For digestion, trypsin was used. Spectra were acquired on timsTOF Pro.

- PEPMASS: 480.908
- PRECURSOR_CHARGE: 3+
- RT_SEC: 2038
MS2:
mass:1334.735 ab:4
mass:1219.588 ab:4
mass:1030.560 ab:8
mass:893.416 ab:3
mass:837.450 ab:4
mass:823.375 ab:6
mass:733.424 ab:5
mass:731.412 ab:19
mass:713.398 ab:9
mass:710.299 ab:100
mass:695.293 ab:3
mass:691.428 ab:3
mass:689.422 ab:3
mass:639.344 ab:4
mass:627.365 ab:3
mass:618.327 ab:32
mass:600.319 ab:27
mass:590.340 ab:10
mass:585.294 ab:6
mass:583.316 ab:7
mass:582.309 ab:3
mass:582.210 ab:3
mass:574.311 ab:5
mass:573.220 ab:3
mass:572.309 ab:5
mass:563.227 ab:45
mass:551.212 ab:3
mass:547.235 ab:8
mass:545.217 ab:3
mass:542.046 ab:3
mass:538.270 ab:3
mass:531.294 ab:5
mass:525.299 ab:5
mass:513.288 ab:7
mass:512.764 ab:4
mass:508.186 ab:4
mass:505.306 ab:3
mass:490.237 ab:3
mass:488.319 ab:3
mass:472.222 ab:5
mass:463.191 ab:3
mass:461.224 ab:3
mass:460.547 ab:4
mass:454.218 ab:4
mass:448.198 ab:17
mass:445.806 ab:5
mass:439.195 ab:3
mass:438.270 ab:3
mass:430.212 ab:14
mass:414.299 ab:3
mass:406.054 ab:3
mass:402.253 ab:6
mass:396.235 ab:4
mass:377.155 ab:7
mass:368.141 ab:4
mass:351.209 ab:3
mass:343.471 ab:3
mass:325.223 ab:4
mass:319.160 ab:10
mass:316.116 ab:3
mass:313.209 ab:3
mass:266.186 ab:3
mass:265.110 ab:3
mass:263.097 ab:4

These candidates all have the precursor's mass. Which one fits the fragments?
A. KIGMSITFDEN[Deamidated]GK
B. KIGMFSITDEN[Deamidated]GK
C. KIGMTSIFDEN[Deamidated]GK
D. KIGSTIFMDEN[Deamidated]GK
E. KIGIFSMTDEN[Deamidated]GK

C

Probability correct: 0.95
Annotation: y3 319.16; y4 448.20; b5-H2O 513.29; b5 531.29; y5-H2O 545.22; y5 563.23; b6-H2O 600.32; b6 618.33; y6 710.30; b7-H2O 713.40; b7 731.41; y7 823.38